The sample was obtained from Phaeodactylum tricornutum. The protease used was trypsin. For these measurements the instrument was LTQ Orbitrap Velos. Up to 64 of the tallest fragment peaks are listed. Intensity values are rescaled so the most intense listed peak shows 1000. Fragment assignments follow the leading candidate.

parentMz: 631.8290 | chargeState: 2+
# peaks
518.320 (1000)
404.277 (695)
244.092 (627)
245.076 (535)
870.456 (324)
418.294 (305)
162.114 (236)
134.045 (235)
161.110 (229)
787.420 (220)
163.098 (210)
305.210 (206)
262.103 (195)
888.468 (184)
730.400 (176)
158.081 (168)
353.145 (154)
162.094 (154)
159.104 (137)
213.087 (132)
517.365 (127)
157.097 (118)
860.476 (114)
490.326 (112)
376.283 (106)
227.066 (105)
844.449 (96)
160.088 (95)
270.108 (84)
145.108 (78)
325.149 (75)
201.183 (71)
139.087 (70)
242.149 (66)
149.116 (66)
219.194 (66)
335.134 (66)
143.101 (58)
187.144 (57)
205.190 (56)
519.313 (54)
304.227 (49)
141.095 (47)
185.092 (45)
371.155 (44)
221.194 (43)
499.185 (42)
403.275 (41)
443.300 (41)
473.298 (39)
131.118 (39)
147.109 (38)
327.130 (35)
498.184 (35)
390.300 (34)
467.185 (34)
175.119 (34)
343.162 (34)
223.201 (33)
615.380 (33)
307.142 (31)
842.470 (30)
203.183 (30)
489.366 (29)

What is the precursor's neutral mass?
With 1.00728 as the proton mass, (m/z − 1.00728) × 2 = 1261.643 Da.

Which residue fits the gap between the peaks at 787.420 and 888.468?
It works out to 101.048, which fits threonine (T) (residue mass 101.048).

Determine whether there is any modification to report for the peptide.
Yes, as follows: an iTRAQ 8-plex tag on the N-terminus.

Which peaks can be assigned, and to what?
- 134.045: y1
- 185.092: int. PD-CO
- 213.087: int. PD
- 242.149: int. IQ
- 244.092: y2-H2O
- 245.076: y2-NH3
- 262.103: y2
- 270.108: int. PDG
- 305.210: cleaved tag
- 327.130: int. NPD
- 371.155: int. PDGT
- 376.283: a1
- 404.277: b1
- 490.326: a2
- 518.320: b2
- 615.380: b3
- 730.400: b4
- 787.420: b5
- 860.476: a6
- 870.456: b6-H2O
- 888.468: b6

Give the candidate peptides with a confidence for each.
[+304.2054]-VNPDGTIQD
Probability: 0.99

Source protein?
Rieske domain-containing protein (PTTT1_LOCUS2448, A0A8J9X0V7), residues 55 to 63.

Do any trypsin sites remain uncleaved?
No, none.